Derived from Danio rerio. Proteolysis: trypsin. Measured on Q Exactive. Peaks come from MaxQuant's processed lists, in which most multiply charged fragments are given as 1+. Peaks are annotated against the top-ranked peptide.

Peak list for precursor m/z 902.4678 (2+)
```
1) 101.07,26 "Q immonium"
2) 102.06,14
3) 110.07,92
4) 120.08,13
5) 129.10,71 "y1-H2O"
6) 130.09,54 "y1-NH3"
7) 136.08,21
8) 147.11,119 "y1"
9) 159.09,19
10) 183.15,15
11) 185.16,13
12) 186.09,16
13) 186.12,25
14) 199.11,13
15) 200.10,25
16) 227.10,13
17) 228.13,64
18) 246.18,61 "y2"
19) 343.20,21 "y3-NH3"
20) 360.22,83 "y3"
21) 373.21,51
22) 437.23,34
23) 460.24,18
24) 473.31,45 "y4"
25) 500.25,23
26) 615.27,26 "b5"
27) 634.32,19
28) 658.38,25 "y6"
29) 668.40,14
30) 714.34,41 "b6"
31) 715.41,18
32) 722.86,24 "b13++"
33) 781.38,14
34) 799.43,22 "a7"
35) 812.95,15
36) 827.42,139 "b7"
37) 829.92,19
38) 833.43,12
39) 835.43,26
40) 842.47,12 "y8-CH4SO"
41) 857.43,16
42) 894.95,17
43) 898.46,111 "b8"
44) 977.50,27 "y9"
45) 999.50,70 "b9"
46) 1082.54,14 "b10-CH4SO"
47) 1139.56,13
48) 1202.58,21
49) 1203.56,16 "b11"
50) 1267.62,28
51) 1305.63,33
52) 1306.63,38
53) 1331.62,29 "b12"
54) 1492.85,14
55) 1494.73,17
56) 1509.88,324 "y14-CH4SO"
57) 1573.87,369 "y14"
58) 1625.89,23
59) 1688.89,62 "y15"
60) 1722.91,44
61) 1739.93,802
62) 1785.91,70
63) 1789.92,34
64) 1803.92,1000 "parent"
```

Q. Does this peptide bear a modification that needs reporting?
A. Yes, modified as follows: oxidation on M10.

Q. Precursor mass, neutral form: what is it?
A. Evaluating 2 × (m/z − 1.00728) gives 1802.921 Da.

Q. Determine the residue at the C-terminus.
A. K = lysine.

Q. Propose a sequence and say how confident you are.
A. DDLRDVLATM(ox)GQLNVK
Probability: 0.99

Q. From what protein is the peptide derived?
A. Myosin regulatory light chain 2, skeletal muscle isoform B (mylpfb, Q66I73), residues 49 to 64.

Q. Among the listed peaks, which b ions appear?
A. b5, b6, b7, b8, b9, b11, b12 and b13.

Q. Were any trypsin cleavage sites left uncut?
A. Yes, 1: after R4.